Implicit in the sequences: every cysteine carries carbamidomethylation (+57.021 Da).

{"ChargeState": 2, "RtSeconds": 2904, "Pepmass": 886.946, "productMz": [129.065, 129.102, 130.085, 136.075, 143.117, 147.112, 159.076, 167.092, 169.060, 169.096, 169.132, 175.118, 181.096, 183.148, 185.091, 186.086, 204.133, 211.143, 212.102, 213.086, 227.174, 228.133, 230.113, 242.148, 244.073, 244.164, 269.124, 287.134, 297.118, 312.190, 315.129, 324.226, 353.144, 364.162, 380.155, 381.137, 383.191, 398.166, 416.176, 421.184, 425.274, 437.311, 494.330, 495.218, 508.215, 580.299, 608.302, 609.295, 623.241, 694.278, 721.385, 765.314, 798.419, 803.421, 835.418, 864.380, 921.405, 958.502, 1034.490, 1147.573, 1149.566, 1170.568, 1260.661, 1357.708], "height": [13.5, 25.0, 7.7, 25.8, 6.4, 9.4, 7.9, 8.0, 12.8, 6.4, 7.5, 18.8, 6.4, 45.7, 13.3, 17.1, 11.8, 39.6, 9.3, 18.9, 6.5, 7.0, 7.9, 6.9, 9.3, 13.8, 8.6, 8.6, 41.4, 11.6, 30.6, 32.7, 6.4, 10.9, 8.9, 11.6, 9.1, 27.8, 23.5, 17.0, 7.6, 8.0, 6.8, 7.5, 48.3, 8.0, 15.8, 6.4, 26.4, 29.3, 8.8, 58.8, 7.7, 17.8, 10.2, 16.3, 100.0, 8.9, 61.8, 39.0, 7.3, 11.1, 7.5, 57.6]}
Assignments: y1 +K = 147.112; y2 +G = 204.133; y3 +C = 364.162; y4 +G = 421.184; y5 +S = 508.215; y6 +D = 623.241; y7 +A = 694.278; y8 +A = 765.314; y9 +V = 864.380; y10 +G = 921.405; y11 +I = 1034.490; y12 +I = 1147.573; y13 +I = 1260.661; y14 +P = 1357.708; b3 +EGQ = 315.129; b4 +T = 416.176; y1-H2O = 129.102; y1-NH3 = 130.085; b2-H2O = 169.060; b3-H2O = 297.118; b4-H2O = 398.166; b5-H2O = 495.218; b6-H2O = 608.302; b7-H2O = 721.385; a2 = 159.076; a3 = 287.134; PI-CO internal = 183.148; GQ internal = 186.086; PI internal = 211.143; QT-H2O internal = 212.102; II internal = 227.174; GVA internal = 228.133; QT internal = 230.113; VAA internal = 242.148; TPI internal = 312.190; PII internal = 324.226; TPII internal = 425.274; PIII internal = 437.311; PIIIG internal = 494.330
Interpretation: EGQTPIIIGVAADSGCGK (very strong, 99%)
Theoretical neutral mass: 1771.8774 Da | Backbone bonds with an ion: 15 of 17 | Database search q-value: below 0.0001 | Source protein: Phosphoribulokinase (Prk, B5Y5F0) | Position in protein: 42-59 | Organism: Phaeodactylum tricornutum | Neutral mass: 1771.877 Da | Stretches of unproven order: E1-Q3

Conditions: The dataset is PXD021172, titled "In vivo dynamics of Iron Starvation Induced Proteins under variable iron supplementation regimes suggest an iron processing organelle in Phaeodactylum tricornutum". The material is from Phaeodactylum tricornutum. The study follows the in vivo localisation of fluorescently tagged iron starvation induced proteins in the diatom Phaeodactylum tricornutum under different iron sources and iron status. A global proteomic analysis compared iron-deficient cells with iron-deficient cells exposed to the siderophore-analogue gallium-desferrichrome (Ga(III)-DFCH) to identify cellular responses to siderophores. Experimental condition: material: cells. Protease: trypsin. The data come from Q Exactive Plus.